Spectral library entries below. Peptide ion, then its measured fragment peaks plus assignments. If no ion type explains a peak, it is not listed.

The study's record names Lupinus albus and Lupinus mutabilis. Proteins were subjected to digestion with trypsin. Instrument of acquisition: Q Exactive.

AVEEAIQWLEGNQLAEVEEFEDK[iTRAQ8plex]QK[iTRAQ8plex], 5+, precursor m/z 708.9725
143.116	37	a2
159.095	59	immonium W
171.114	13	b2
305.213	13	tag ion
451.318	100	y1
500.239	15	b5
506.341	9	y3++
579.380	7	y2
613.322	11	b6
628.378	16	y5++
701.912	24	y6++
741.374	11	b7
766.436	12	y7++
830.954	30	y8++
880.487	22	y9++
927.458	9	b8
945.011	21	y10++
980.527	34	y11++
Conf.: 99%

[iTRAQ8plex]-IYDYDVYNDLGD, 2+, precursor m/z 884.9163
136.078	71	immonium Y
278.114	13	int YN
343.164	6	int NDL
390.302	5	a1
393.143	31	int YND
418.297	48	b1
557.191	6	int YDYD
581.362	15	b2
696.386	36	b3
859.452	11	b4
974.476	100	b5
1045.548	8	a6
1073.546	81	b6
1236.609	16	b7
1350.645	5	b8
1465.678	26	b9
Conf.: 99%